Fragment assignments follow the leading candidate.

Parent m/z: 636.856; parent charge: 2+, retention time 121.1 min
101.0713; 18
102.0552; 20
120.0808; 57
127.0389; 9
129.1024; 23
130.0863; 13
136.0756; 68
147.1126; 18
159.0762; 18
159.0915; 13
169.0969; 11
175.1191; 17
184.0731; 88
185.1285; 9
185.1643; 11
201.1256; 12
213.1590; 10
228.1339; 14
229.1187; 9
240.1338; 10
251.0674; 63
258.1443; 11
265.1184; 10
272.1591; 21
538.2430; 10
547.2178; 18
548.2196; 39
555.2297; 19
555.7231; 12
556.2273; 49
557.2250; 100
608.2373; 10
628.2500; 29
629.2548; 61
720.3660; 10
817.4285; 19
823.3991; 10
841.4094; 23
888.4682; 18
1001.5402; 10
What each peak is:
ion	m/z
y1 +K	147.11
y7	817.43
y8 +A	888.47
y9 +L	1001.54
b2 +TG	159.08
b3 +L	272.16
y1-H2O	129.10
y1-NH3	130.09
y2-H2O	258.14
imm. E	102.06
Sequence: TGLLAAIDELEK
Certainty: highly likely, 90%
Could also be: -
Modified residues: none | Chemical formula: C56H97N13O20 | Monoisotopic mass: 1271.6973 Da | Intensity explained: 17% | Bonds covered: 5 of 11 | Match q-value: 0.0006 | Source protein: Uncharacterized protein (D9Q98_000325, A0A9D4TYV2) | Taxon: Chlorella vulgaris | Neutral mass: 1271.697 Da | Order not shown by the fragments: T1-G2, A6-E11

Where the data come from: The sample analysed here came from Chlorella vulgaris. Experimental condition: material: whole cells; treatment: spark discharge; extract: pellet; time: directly processed. The protease used was trypsin. Precursors were fragmented using HCD; instrument: Q Exactive.